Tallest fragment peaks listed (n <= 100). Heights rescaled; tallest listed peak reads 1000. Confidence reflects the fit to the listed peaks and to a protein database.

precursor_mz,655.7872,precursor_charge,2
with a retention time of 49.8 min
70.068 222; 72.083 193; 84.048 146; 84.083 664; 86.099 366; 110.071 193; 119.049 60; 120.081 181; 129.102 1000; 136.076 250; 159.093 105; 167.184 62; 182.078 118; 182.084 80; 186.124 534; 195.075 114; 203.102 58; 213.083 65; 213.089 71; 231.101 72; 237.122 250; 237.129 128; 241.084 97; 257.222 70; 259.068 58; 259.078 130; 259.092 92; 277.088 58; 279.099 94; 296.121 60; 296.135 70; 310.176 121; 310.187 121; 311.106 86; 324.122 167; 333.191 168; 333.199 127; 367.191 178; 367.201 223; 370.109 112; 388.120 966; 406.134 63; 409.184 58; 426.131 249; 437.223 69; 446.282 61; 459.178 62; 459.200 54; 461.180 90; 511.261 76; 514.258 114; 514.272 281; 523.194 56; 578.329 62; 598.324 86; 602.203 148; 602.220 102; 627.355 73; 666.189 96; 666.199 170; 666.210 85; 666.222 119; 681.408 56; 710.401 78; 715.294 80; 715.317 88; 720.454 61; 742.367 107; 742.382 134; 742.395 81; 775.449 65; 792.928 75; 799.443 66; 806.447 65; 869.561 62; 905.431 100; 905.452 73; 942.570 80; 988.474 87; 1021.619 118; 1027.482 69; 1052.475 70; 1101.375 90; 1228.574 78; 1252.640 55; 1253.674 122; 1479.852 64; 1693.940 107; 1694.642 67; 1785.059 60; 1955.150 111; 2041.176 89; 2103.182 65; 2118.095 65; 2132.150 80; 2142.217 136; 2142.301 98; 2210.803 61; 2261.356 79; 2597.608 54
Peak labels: b3-H2O = 388.120, imm(L/I) = 86.099, y4 = 514.272, imm(Y) = 136.076, y3 = 367.201, imm(F) = 120.081, y6 = 742.382, y2 = 310.176, y7 = 905.431, b2-H2O = 241.084, b2 = 259.092, b5-H2O = 666.210, y1 = 182.084, y5 = 627.355, a2 = 231.101, y8 = 1052.475, b3 = 406.134, internal IFGK = 446.282
Shortlist:
1. EEM(+15.99)YDIFGKY (99%)
Modified residues: oxidation on M3
Chemical formula: C60H83N11O20S
Calculated monoisotopic mass: 1309.5537 Da
Mass error: +4.7 ppm
Matched intensity: 25%
Bond coverage: 8 of 9
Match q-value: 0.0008
Source protein: Splicing factor 3B subunit 6 (SF3B6, Q9Y3B4)
Protein's organism: Homo sapiens
Measured neutral mass: 1309.560 Da

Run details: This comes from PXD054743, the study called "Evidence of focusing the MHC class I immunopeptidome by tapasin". This sample is of Homo sapiens origin. Recorded for this sample: strain: LCL 721.220; material: B-lymphoblast cell line; genotype: HLA-B*44:02 with tapasin; extract: MHC class I immunoaffinity purified peptides, acid eluted; fraction: 7. The analysis was done without digesting the sample with a protease. Source instrument: TripleTOF 5600.